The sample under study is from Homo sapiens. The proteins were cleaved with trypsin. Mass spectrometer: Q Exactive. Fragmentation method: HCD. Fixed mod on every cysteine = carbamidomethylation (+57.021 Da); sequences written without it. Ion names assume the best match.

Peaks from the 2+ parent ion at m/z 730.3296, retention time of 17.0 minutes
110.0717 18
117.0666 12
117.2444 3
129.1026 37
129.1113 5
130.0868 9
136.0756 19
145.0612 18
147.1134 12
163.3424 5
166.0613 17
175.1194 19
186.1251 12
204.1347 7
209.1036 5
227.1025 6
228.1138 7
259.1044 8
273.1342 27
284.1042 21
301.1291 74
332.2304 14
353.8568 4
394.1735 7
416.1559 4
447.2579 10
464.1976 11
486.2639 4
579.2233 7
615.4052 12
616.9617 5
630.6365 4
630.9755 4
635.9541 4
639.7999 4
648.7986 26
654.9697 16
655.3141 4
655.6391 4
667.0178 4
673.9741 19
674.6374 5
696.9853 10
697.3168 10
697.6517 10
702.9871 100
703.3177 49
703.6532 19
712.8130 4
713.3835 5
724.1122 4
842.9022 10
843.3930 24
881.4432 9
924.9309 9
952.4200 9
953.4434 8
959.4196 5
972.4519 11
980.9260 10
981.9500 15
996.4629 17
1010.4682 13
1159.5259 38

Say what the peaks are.
immonium H 110.0717 | y1-H2O 129.1026 | y1-NH3 130.0868 | immonium Y 136.0756 | y1 147.1134 | a2 273.1342 | b2 301.1291 | y3 332.2304 | int HYN[Deamidated] 416.1559 | y4 447.2579 | b3 464.1976 | b4 579.2233 | y11-H2O 2+ 639.7999 | y11 2+ 648.7986 | y8 881.4432 | y9 996.4629 | y10 1159.5259

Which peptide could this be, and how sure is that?
YHYN[Deamidated]GTFEDGKK
Posterior probability: 98%

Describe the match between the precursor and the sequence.
The mass error is +2.1 ppm, as the calculated m/z is 730.3281.

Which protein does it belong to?
Peptidyl-prolyl cis-trans isomerase FKBP10 (FKBP10, Q96AY3), residues 67 to 78.